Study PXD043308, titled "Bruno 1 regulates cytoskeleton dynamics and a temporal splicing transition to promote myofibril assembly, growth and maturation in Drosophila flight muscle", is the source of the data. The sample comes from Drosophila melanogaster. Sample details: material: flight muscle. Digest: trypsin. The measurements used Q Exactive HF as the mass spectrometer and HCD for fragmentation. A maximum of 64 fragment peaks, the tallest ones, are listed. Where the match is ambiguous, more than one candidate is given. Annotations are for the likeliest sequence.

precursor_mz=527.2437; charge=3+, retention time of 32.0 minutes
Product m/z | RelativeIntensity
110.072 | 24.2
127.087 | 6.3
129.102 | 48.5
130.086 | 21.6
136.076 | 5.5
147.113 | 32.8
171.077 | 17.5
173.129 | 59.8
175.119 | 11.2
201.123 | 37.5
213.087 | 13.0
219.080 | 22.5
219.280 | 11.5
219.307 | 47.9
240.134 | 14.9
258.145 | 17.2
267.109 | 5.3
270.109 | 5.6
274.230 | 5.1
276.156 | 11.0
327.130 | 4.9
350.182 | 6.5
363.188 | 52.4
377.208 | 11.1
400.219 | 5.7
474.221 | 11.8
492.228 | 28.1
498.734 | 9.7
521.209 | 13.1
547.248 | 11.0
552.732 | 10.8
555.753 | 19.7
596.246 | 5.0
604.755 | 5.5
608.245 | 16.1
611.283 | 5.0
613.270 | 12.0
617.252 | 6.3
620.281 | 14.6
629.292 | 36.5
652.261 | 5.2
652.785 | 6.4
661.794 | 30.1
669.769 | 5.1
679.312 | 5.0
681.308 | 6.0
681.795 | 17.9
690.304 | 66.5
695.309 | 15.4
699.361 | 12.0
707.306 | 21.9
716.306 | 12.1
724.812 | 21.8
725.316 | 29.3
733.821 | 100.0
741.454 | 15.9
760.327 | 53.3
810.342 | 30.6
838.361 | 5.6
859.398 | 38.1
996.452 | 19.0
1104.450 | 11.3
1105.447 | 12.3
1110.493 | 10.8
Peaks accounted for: {"y1 +K": 147.113, "y2 +E": 276.156, "y3 +S": 363.188, "y4 +E": 492.228, "y5 +H": 629.292, "y6 +M": 760.327, "y7 +V": 859.398, "y8 +H": 996.452, "y8(2+)": 498.734, "y9 +N": 1110.493, "y9(2+)": 555.753, "y10(2+) +D": 613.270, "y11(2+) +P": 661.794, "y12(2+) +G": 690.304, "y13(2+) +S": 733.821, "b2 +IS": 201.123, "b3 +G": 258.145, "b12(2+)": 652.785, "y1-H2O": 129.102, "y1-NH3": 130.086, "y4-H2O": 474.221, "y5-H2O": 611.283, "y9-NH3(2+)": 547.248, "y10-NH3(2+)": 604.755, "y12-H2O(2+)": 681.308, "y12-NH3(2+)": 681.795, "y13-H2O(2+)": 724.812, "y13-NH3(2+)": 725.316, "b3-H2O": 240.134, "a2": 173.129, "internal PD": 213.087, "internal HE": 267.109, "internal GPD": 270.109, "internal PDN": 327.130, "imm(H)": 110.072}
ID: ISGPDNHVMHESEK
Match probability: 0.99
Intensity explained: 71%; Bond coverage: 13 of 13; Source protein: CHOp24, isoform A (CHOp24, Q9W4K0); Location: 65-78; Species: Drosophila melanogaster; Order taken from the database: none